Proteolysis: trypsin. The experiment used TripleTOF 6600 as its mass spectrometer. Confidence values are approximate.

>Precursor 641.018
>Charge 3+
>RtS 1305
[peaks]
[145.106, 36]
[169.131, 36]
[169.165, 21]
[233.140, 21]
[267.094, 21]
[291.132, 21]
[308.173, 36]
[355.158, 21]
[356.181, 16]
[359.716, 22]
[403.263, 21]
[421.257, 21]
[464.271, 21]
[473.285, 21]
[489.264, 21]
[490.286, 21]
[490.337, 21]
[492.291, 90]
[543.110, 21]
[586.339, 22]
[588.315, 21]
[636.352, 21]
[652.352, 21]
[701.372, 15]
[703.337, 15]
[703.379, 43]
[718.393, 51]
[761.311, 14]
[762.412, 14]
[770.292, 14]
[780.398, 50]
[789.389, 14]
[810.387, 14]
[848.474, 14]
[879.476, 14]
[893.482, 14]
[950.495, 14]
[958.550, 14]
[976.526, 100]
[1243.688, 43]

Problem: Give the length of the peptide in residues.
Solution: 16 residues in total.

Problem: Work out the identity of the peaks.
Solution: 652.35 y6; 780.40 y7; 879.48 y8; 976.53 y9; 308.17 b1; 421.26 b2; 492.29 b3; 718.39 b5

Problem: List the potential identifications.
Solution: [+144.1021]-YIAPEQVPVQYGGLSR
How sure: high
Alternative assignments: n/a

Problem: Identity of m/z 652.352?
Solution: The signal at m/z 652.352 corresponds to y6, namely the last 6 residues (YGGLSR), charge 1+.

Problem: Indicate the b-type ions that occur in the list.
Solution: b1, b2, b3 and b5.

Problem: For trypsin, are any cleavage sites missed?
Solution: None were missed.